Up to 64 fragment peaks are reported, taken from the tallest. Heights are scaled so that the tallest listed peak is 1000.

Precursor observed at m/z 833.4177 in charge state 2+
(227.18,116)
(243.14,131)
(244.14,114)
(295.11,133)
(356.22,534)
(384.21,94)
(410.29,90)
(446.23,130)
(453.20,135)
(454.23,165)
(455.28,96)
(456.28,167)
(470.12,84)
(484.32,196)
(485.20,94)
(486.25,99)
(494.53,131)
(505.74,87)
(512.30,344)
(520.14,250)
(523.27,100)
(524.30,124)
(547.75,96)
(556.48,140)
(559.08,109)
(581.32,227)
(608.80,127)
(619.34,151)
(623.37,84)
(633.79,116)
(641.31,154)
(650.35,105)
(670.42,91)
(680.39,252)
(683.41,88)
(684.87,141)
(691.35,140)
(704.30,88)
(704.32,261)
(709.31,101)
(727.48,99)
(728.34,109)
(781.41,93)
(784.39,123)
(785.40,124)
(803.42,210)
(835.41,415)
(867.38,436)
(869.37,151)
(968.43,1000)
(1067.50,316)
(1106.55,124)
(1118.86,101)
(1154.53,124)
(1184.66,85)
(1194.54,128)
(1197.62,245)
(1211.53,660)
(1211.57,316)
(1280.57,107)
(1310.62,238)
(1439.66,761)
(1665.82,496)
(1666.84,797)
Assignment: LLEVGSVTYEEEAAR
ID confidence: 0.99
PTMs: none
Chemical formula: C72H116N18O27
Calculated monoisotopic mass: 1664.8257 Da
Matched intensity: 44%
Cleavages seen: 9 of 14
Protein's organism: Bos taurus
Stretches of unproven order: E12-R15
Ions assigned:
mz,ion
968.43,y8
1439.66,y13
356.22,b3
1665.82,parent
867.38,y7
512.30,b5
1067.50,y9
1211.57,y11
704.32,y6
680.39,b7-H2O
1310.62,y12
581.32,b6-H2O
446.23,y4
1194.54,y11-NH3
1154.53,y10
227.18,b2
455.28,b4

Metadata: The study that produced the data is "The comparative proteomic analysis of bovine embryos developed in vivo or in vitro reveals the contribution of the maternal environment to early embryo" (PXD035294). Organism: Bos taurus. Cleavage enzyme: trypsin. Mass spectrometer used: timsTOF.